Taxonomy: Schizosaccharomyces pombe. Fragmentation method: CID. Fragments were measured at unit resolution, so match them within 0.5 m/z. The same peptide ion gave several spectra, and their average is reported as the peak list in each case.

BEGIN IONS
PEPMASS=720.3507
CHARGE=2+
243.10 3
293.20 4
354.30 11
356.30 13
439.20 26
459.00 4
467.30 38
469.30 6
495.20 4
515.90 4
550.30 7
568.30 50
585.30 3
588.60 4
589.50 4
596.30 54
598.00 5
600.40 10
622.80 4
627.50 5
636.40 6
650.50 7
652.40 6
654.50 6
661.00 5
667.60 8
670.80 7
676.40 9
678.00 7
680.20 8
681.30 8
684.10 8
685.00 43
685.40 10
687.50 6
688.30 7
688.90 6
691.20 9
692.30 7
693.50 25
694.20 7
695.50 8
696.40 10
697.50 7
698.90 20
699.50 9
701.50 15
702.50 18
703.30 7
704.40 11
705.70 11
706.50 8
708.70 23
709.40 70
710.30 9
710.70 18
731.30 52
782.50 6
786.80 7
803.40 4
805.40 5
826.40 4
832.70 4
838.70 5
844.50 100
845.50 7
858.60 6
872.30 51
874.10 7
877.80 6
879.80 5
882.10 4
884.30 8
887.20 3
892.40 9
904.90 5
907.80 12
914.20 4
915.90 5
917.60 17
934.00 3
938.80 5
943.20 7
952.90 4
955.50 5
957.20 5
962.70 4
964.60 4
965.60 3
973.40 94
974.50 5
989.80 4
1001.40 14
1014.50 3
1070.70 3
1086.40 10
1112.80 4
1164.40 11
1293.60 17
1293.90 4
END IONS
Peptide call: Q[Gln->pyro-Glu]ELLELYEYEK
Probability correct: 99%
Modifications: cyclisation to pyroglutamate on Q1; Elemental formula: C67H98N12O23; Intensity explained: 51%; Bonds covered: 8 of 10; Source protein: Vigilin 1 (vgl1, O59810); Protein positions: 881-891; Species: Schizosaccharomyces pombe; Order not fixed by the main ion series: Q1-E2, Y9-E10
Ion assignments: 439.20 is y3; 568.30 is y4; 731.30 is y5; 844.50 is y6; 973.40 is y7; 1086.40 is y8; 600.40 is y9²⁺; 354.30 is b3; 467.30 is b4; 596.30 is b5; 709.40 is b6; 872.30 is b7; 1001.40 is b8; 1293.60 is b10; 550.30 is y4-H2O; 826.40 is y6-H2O; 955.50 is y7-H2O; 710.30 is b6 13C; 845.50 is y6 13C; 974.50 is y7 13C